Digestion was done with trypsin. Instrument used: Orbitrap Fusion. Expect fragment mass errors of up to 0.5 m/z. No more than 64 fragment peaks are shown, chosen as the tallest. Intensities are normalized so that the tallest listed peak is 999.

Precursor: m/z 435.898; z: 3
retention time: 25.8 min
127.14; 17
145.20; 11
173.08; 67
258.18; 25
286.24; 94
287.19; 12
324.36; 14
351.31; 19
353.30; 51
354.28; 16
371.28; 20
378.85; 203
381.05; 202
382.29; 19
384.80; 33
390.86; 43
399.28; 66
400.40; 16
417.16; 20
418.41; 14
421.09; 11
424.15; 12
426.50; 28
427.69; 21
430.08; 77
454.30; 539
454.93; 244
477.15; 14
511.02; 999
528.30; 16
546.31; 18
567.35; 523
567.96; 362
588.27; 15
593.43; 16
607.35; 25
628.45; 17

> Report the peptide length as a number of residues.
Length: 11 residues.

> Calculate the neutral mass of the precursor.
Subtract 1.00728 from the m/z and multiply the result by 3: 1304.672 Da.

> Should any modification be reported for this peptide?
None to report.

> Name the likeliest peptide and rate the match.
GDILFINDRDK
Match confidence: confident

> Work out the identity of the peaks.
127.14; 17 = ?
145.20; 11 = ?
173.08; 67 = b2
258.18; 25 = a3
286.24; 94 = b3
287.19; 12 = ?
324.36; 14 = ?
351.31; 19 = ?
353.30; 51 = ?
354.28; 16 = ?
371.28; 20 = ?
378.85; 203 = ?
381.05; 202 = y6 2+
382.29; 19 = ?
384.80; 33 = ?
390.86; 43 = ?
399.28; 66 = b4
400.40; 16 = b4 13C
417.16; 20 = y10 3+
418.41; 14 = ?
421.09; 11 = ?
424.15; 12 = ?
426.50; 28 = ?
427.69; 21 = ?
430.08; 77 = parent-H2O 3+
454.30; 539 = y7 2+
454.93; 244 = ?
477.15; 14 = ?
511.02; 999 = y8 2+
528.30; 16 = ?
546.31; 18 = ?
567.35; 523 = y9 2+
567.96; 362 = ?
588.27; 15 = ?
593.43; 16 = ?
607.35; 25 = ?
628.45; 17 = ?